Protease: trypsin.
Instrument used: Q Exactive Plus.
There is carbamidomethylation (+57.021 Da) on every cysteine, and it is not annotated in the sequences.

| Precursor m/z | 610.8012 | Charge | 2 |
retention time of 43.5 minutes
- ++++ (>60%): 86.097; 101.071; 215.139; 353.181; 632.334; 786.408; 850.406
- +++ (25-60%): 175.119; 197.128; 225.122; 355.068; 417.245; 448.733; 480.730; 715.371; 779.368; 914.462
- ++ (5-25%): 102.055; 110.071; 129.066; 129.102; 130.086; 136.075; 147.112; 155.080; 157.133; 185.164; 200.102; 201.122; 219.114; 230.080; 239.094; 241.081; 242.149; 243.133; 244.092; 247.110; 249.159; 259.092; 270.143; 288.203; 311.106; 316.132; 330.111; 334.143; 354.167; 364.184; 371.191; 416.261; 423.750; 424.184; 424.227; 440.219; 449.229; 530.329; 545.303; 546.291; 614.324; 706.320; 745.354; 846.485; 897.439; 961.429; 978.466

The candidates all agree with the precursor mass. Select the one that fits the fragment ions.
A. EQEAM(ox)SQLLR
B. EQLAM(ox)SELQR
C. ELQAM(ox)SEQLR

Best fit: C

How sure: 0.99
Annotation: 86.097 = Imm-L/I | 101.071 = Imm-Q | 102.055 = a1 | 175.119 = y1 | 200.102 = QA internal | 215.139 = a2 | 225.122 = b2-H2O | 242.149 = LQ internal | 243.133 = b2 | 288.203 = y2 | 353.181 = b3-H2O | 354.167 = b3-NH3 | 371.191 = b3 | 416.261 = y3 | 480.730 = y8-H2O^2 | 545.303 = y4 | 614.324 = y5-H2O | 632.334 = y5 | 715.371 = y6-CH4SO | 779.368 = y6 | 786.408 = y7-CH4SO | 850.406 = y7 | 914.462 = y8-CH4SO | 978.466 = y8